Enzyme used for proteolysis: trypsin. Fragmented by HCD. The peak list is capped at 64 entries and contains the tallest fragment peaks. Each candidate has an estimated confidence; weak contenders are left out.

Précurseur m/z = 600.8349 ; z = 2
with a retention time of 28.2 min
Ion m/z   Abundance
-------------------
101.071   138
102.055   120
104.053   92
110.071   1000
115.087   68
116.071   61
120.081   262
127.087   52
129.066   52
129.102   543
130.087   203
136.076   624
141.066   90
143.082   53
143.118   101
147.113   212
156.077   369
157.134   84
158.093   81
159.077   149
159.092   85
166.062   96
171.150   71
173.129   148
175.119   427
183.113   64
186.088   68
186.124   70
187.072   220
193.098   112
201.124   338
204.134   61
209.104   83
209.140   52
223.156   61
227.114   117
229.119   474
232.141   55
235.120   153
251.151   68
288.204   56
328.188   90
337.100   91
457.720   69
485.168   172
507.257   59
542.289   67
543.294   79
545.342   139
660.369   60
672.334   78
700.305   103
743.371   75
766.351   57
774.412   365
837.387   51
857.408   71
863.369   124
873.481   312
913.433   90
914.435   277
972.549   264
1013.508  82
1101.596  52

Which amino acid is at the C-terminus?
The residue is arginine (R).

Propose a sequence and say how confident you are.
VEVVNDSALVR
Chance of being right: 0.99

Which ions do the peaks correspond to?
immonium E 102.055
y1-NH3 158.093
y1 175.119
a2 201.124
b2 229.119
b3 328.188
y5 545.342
y6 660.369
y7 774.412
y8 873.481
y9 972.549
y10 1101.596

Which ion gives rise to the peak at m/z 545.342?
Peak m/z 545.342 -> y5: the last 5 residues (SALVR), charge 1+.